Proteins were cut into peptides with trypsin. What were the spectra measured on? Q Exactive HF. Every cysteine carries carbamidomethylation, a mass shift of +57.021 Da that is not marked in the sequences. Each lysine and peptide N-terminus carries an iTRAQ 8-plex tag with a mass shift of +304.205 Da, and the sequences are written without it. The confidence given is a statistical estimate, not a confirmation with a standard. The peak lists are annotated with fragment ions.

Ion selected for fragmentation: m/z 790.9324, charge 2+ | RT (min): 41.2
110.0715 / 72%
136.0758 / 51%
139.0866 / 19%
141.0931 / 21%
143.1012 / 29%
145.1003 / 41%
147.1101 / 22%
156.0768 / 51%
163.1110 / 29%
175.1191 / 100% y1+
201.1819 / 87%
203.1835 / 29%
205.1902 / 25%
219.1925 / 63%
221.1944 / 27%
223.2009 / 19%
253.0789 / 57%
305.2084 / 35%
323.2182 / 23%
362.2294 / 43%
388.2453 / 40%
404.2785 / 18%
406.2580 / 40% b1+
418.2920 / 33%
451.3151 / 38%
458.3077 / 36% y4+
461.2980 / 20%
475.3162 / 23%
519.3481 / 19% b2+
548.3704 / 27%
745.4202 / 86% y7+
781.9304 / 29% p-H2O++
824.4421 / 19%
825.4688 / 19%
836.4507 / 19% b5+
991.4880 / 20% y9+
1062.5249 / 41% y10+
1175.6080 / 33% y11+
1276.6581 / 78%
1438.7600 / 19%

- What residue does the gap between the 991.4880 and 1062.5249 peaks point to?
  gap=71.0369; residue=alanine (A); residue mass=71.0371

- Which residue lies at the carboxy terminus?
  Arginine (R).

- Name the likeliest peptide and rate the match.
  TIAMDGTEGLIR
ID confidence: 99%

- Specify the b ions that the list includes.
  b1, b2 and b5.